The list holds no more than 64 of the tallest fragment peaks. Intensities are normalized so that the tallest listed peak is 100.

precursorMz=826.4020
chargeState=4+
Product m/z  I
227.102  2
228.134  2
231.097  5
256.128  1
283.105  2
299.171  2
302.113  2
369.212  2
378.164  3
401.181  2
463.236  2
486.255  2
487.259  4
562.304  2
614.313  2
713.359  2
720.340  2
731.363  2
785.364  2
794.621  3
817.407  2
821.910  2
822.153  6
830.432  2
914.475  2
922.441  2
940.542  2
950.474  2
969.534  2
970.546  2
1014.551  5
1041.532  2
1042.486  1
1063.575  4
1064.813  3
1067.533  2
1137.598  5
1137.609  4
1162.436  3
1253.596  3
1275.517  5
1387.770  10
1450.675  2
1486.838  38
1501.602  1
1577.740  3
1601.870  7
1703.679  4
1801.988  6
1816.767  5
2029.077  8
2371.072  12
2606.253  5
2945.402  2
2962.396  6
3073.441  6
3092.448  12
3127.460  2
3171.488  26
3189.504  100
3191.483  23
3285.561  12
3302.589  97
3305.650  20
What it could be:
- IPEDEIWQPEPESLDVPARPITSTFLER with a calcium ion in place of two protons (+37.947 Da); the site is not settled, 40%
- anything else, 60%
Measured neutral mass: 3301.579 Da
Marked peaks:
1063.575,y(9)
1387.770,y(12)
1486.838,y(13)
1601.870,y(14)
1801.988,y(16)
1014.551,y(18)^2
2606.253,y(22)
3092.448,y(26)
3189.504,y(27)
1275.517,b(10)
1501.602,b(12)
1816.767,b(15)
2945.402,y(25)-H2O
3171.488,y(27)-H2O
821.910,parent-H2O^4
822.153,parent-NH3^4
3302.589,parent
227.102,int(PE)

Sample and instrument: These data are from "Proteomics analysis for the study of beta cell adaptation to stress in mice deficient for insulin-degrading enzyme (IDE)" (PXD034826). Organism: Mus musculus. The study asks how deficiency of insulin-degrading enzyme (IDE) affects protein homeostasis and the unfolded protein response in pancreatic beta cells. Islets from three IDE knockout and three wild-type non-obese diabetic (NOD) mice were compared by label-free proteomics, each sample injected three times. Conditions of this sample: strain: NOD; material: pancreatic islets. For digestion, trypsin was used. Spectra were acquired on timsTOF. Peaks come from MaxQuant's processed lists, in which most multiply charged fragments are given as 1+.